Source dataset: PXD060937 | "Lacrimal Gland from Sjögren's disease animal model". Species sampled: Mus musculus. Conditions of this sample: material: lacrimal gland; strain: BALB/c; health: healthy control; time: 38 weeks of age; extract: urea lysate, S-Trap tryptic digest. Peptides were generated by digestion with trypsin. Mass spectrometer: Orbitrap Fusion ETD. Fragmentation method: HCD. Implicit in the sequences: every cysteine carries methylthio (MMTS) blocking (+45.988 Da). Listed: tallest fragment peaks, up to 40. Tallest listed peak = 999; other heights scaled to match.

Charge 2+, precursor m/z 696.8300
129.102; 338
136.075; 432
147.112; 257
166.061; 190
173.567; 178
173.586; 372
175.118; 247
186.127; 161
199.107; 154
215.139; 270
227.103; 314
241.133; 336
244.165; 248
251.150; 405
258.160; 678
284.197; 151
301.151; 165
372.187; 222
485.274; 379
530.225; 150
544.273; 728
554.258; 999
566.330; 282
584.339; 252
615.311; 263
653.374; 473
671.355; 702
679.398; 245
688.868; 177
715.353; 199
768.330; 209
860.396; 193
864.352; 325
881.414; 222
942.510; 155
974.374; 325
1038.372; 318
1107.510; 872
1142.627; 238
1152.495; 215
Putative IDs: {"WVPEITHHCPK": "99%"}
Elemental formula: C63H93N17O15S2 | Share of listed intensity explained: 32% | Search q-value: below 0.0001 | From protein: Cell division control protein 42 homolog (Cdc42, P60766) | Location: 97-107 | Protein's organism: Mus musculus | Measured neutral mass: 1391.645 Da | Stretches of unproven order: W1-V2, P3-E4, T6-H7, H8-C9
What each peak is:
129.102  y1-H2O
147.112  y1
244.165  y2
258.160  a2
530.225  y4
554.258  y9^2
715.353  internal PEITHH
768.330  y6
881.414  y7
1107.510  y9